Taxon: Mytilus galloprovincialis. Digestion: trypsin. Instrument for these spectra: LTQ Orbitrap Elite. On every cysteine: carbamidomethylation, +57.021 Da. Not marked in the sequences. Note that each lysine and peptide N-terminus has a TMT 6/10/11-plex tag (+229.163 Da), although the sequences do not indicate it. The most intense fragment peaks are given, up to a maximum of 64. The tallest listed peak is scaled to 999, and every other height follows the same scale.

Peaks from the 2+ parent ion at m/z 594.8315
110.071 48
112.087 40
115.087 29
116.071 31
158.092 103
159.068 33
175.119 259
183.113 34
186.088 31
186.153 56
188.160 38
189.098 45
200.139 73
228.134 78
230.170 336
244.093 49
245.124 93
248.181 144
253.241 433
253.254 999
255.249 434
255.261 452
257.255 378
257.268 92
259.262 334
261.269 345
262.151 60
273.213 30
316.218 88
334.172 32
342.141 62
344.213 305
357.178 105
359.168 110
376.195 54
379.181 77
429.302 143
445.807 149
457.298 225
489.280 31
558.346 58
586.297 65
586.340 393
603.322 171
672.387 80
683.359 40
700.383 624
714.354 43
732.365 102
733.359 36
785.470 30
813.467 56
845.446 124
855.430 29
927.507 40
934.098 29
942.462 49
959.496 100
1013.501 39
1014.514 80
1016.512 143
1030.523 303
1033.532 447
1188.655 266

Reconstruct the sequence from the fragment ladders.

The neutral mass of the precursor (m/z 594.8315, 2+) is 1187.648 Da.

Reading the y ions from the C-terminus, with water plus a proton (19.018) as the start:
y1 175.119: +156.101 = R
y2 262.151: +87.032 = S
y3 376.195: +114.044 = N
y4 489.280: +113.085 = L/I
y5 603.322: +114.042 = N
y6 732.365: +129.043 = E
y7 845.446: +113.081 = L/I
From the end of the y ladder to the whole peptide (MH+): 343.21 = N with the terminal +229.16

Series: b; read from: N-terminus; start: a proton (1.007):
b1 344.213: +343.206 = N with the terminal +229.16
b2 457.298: +113.085 = L/I
b3 586.340: +129.042 = E
b4 700.383: +114.043 = N
b5 813.467: +113.084 = L/I
b6 927.507: +114.040 = N
Last b ion to MH+ minus water: 243.14 = maybe R + S; order not shown

We match the spectrum to NIENINSR, calculated mass 1187.646 Da. Caveat: nothing in these steps tells L from I.

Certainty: secure, 99%
Peaks accounted for:
175.119: y1
262.151: y2
376.195: y3
489.280: y4
603.322: y5
732.365: y6
845.446: y7
344.213: b1
457.298: b2
586.340: b3
700.383: b4
813.467: b5
927.507: b6
158.092: y1-NH3
245.124: y2-NH3
359.168: y3-NH3
586.297: y5-NH3
714.354: y6-H2O
683.359: b4-NH3
316.218: a1
429.302: a2
558.346: a3
672.387: a4
785.470: a5
1188.655: p
357.178: internal IEN
112.087: imm. R-NH3
230.170: cleaved tag